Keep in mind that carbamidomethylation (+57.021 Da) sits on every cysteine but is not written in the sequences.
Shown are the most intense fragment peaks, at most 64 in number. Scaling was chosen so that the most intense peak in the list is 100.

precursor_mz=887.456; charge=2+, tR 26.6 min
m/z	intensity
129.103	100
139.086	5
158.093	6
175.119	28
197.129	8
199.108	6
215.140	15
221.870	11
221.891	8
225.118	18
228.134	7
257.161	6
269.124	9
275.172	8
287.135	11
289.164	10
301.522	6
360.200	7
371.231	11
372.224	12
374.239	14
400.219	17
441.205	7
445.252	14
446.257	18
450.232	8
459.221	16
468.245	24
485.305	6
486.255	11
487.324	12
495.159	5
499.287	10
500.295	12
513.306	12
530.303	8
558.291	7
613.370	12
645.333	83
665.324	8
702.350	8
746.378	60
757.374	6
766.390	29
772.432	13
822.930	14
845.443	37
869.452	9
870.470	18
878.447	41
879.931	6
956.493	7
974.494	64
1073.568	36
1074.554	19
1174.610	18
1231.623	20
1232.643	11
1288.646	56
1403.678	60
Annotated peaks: 158.093 [y1-NH3], 175.119 [y1], 199.108 [TP internal], 215.140 [a2], 289.164 [y3], 360.200 [y4], 371.231 [b3], 468.245 [b4-H2O], 486.255 [b4], 645.333 [y7], 702.350 [y15^2], 746.378 [y8], 757.374 [y16-H2O^2], 766.390 [y16^2], 822.930 [y17^2], 845.443 [y9], 878.447 [prec-H2O^2], 956.493 [y10-H2O], 974.494 [y10], 1073.568 [y11], 1174.610 [y12], 1231.623 [y13], 1288.646 [y14], 1403.678 [y15]
Top candidate: ELKDGGTVEVTPTSAGGR, 99%
Matched intensity: 58%
Bonds covered: 14 of 17
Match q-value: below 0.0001
Protein: ROK family transcriptional regulator (OGH68_29055, A0ABY6IDM1)
Protein's organism: Streptomyces peucetius
Precursor neutral mass: 1772.897 Da
Order not fixed by the main ion series: P12-S14

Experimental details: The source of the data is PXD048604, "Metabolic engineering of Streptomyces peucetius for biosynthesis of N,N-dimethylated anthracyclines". The specimen is from Streptomyces peucetius subsp. caesius. Enzymatic digestion was performed using trypsin. Instrument: Q Exactive HF, HCD.